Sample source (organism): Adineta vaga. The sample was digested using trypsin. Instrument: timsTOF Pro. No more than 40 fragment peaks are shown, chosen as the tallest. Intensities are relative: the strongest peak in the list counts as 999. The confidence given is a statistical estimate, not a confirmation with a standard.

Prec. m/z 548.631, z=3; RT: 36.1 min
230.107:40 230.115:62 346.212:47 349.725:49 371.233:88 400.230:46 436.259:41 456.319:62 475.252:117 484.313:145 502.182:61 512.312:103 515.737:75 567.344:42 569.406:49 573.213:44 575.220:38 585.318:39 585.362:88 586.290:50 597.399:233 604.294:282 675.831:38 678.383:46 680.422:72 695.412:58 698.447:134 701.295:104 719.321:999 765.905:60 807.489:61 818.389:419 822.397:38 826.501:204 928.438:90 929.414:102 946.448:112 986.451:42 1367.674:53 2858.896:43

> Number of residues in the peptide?
Its length is 14 residues.

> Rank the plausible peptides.
IKELLTQVDEEQAK (confidence 99%)

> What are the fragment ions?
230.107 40 ?
230.115 62 int(TQ)
346.212 47 y3
349.725 49 b6²⁺
371.233 88 b3
400.230 46 ?
436.259 41 ?
456.319 62 a4
475.252 117 y4
484.313 145 b4
502.182 61 int(DEEQ)
512.312 103 ?
515.737 75 y9-NH3²⁺
567.344 42 ?
569.406 49 a5
573.213 44 ?
575.220 38 ?
585.318 39 b10²⁺
585.362 88 ?
586.290 50 y5-H2O
597.399 233 b5
604.294 282 y5
675.831 38 ?
678.383 46 ?
680.422 72 ?
695.412 58 ?
698.447 134 b6
701.295 104 ?
719.321 999 y6
765.905 60 y13²⁺
807.489 61 ?
818.389 419 y7
822.397 38 ?
826.501 204 b7
928.438 90 y8-H2O
929.414 102 y8-NH3
946.448 112 y8
986.451 42 ?
1367.674 53 ?
2858.896 43 ?

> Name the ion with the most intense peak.
Identity of m/z 719.321: y6 - the last 6 residues (DEEQAK), charge 1+.

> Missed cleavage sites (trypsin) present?
Yes, 1: after K2.